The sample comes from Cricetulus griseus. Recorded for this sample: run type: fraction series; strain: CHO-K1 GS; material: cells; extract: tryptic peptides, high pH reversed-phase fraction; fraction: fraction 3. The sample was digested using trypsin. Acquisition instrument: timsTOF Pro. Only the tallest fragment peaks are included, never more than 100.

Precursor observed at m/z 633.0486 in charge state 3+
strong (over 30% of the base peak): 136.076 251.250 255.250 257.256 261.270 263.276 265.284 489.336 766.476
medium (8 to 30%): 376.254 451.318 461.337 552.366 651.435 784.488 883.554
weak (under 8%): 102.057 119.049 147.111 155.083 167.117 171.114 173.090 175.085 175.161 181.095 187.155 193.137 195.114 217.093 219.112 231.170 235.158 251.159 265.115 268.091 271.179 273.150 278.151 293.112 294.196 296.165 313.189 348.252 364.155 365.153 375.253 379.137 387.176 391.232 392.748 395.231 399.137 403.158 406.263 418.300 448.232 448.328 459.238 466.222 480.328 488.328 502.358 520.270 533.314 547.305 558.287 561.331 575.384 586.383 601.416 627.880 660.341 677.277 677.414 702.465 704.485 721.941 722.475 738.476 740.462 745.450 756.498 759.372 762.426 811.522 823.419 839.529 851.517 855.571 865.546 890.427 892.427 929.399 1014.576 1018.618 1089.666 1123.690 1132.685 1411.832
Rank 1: (tmtpro)-ALPPTVYEAVTK(tmtpro) (confidence 99%)
Modified residues: a TMTpro tag on the N-terminus and a TMTpro tag on K12; Elemental formula: C76[13C]14H147N15[15N]4O24; Bond coverage: 10 of 11; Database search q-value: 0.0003; Observed mass: 1896.124 Da; Cleavage: one end was not made by the enzyme
Matched peaks:
ion	m/z
y1	451.32
y2	552.37
y3	651.44
y4	722.48
y5	851.52
y6	1014.58
b1	376.25
b2	489.34
b3	586.38
b5	784.49
b6	883.55
b5-H2O	766.48
b6-H2O	865.55
a1	348.25
a2	461.34
a5	756.50
PPTV internal	395.23
PPTVY internal	558.29
imm(Y)	136.08